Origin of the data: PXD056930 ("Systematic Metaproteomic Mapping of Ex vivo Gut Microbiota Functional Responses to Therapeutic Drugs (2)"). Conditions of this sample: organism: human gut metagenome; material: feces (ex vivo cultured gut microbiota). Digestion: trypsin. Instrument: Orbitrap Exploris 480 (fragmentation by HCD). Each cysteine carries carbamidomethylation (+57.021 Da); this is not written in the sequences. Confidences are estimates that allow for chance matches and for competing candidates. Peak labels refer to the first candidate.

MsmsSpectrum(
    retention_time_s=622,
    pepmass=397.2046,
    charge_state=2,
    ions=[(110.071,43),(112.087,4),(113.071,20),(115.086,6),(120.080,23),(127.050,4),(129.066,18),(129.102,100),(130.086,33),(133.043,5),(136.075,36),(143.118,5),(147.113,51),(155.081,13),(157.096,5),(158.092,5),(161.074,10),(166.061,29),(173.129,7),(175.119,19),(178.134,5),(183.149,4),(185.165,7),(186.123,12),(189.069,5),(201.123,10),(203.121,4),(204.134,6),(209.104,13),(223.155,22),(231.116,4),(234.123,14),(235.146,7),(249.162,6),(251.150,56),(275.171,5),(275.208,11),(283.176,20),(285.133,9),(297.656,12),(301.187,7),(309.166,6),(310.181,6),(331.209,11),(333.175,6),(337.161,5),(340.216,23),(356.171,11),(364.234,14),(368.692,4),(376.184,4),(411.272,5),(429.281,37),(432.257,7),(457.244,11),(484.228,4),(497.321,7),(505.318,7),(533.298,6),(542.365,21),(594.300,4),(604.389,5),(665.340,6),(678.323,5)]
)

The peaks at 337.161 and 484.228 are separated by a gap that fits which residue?
A gap of 147.067 fits phenylalanine (F), residue mass 147.068.

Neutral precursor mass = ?
Taking the proton mass 1.00728 off the m/z and then multiplying by 2 gives 792.395 Da.

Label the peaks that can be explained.
147.11: y1, 457.24: y3, 594.30: y4, 297.66: y4^2, 665.34: y5, 333.18: y5^2, 368.69: y6^2, 129.07: b2, 337.16: b4, 484.23: b5, 129.10: y1-18, 130.09: y1-17, 309.17: a4, 356.17: internal-AHF, 110.07: immonium H, 120.08: immonium F, 136.08: immonium Y

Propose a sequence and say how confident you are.
  GAAHFYK - 0.99